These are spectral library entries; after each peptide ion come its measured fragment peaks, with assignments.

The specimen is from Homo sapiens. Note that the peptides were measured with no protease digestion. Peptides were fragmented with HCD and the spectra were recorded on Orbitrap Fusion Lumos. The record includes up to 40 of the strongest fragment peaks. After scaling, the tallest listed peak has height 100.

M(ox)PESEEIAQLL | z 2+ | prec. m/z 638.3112
114.091 | 9 [y1-H2O] / 120.081 | 22 / 129.102 | 14 / 132.102 | 13 [y1] / 136.076 | 22
178.216 | 11 / 182.081 | 10 / 200.103 | 25 [internal AQ] / 215.139 | 8 / 245.186 | 41 [y2]
341.145 | 9 / 355.234 | 12 [y3-H2O] / 374.139 | 8 [b3] / 416.672 | 12 / 452.192 | 21
480.674 | 10 / 525.264 | 9 / 528.195 | 26 / 537.200 | 12 / 550.206 | 9
559.212 | 20 / 564.739 | 10 / 572.217 | 13 [internal PESEE] / 586.741 | 9 / 590.214 | 15 [b5]
607.246 | 10 / 616.243 | 8 / 616.746 | 20 / 629.751 | 9 / 685.305 | 9 [internal PESEEI]
701.247 | 11 [b6-H2O] / 719.256 | 100 [b6] / 814.330 | 11 [b7-H2O] / 832.339 | 100 [b7] / 839.379 | 8 [b8-CH4SO]
903.378 | 47 [b8] / 920.402 | 13 / 967.438 | 13 [b9-CH4SO] / 973.519 | 10 / 1031.434 | 35 [b9]
Certainty: confident, 99%

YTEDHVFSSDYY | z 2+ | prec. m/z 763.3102
129.102 | 5 / 136.076 | 100 [imm. Y] / 165.055 | 15 / 182.081 | 28 [y1] / 216.098 | 6
235.075 | 6 / 237.123 | 8 [a2] / 251.103 | 7 / 265.119 | 5 [b2] / 276.101 | 10
306.111 | 6 / 345.143 | 23 [y2] / 363.132 | 9 / 440.216 | 6 / 441.198 | 8
543.185 | 6 / 561.197 | 9 / 582.247 | 5 / 598.283 | 8 / 600.338 | 6
615.284 | 16 / 618.252 | 11 [a5] / 632.236 | 9 / 646.245 | 15 [b5] / 650.243 | 7
674.286 | 5 / 681.319 | 11 / 699.333 | 6 / 717.322 | 14 [a6] / 727.306 | 9 [b6-H2O]
745.317 | 45 [b6] / 761.397 | 10 / 892.385 | 17 [b7] / 917.362 | 6 / 961.405 | 6 [b8-H2O]
979.415 | 8 [b8] / 1018.414 | 5 / 1163.458 | 10 [b10-H2O] / 1181.474 | 58 [b10] / 1344.541 | 11 [b11]
Certainty: confident, 99%

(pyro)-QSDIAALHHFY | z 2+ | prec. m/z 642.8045
110.071 | 20 [imm. H] / 120.081 | 75 [imm. F] / 129.102 | 33 / 132.102 | 24 / 136.076 | 71 [imm. Y]
182.081 | 35 [y1] / 199.180 | 27 / 201.123 | 39 / 213.160 | 20 / 254.150 | 18
275.125 | 20 [internal HH] / 313.151 | 18 / 329.149 | 27 [y2] / 394.208 | 30 / 399.187 | 100 [a4]
412.219 | 51 / 427.182 | 66 [b4] / 430.228 | 18 / 466.208 | 62 [y3] / 493.276 | 25
498.219 | 56 [b5] / 507.291 | 39 / 511.287 | 41 / 525.303 | 79 / 530.284 | 24
543.314 | 24 / 569.256 | 20 [b6] / 571.713 | 21 / 603.268 | 46 [y4] / 606.362 | 43
624.370 | 66 / 716.353 | 37 [y5] / 787.388 | 64 [y6] / 819.401 | 21 [b8] / 857.420 | 19
858.427 | 89 [y7] / 956.460 | 47 [b9] / 1057.493 | 31 / 1071.514 | 21 / 1082.571 | 24
Certainty: confident, 99%